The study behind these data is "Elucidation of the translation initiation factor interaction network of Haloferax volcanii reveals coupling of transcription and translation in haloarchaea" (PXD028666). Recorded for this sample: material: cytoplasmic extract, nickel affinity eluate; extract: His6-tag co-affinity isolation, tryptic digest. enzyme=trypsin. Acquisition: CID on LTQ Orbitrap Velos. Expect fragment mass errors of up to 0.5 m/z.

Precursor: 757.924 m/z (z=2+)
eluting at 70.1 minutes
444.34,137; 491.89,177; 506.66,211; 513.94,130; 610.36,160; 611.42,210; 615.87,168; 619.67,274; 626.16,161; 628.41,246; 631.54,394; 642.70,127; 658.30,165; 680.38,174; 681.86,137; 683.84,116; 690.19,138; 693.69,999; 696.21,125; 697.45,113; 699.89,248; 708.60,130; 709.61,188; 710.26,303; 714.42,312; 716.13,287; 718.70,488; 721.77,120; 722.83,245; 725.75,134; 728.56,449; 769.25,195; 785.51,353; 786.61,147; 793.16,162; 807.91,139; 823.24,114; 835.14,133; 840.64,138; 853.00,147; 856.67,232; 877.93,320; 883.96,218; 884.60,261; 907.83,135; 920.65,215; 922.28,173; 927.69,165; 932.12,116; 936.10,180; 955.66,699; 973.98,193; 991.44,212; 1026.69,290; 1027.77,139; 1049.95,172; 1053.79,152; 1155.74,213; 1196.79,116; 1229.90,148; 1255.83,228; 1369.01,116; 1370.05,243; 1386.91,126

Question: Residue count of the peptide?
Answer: It contains 14 residues.

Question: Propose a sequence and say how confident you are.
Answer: ERGTPIMVAAQTLK, very strong

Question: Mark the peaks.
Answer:
y6 631.54
y12 1229.90
y13 2+ 693.69
b4 444.34
b7 785.51
b8 884.60
b9 955.66
b10 1026.69
b12 1255.83
y10-H2O 1053.79
y11-NH3 1155.74
b7 iso1 786.61
b10 iso1 1027.77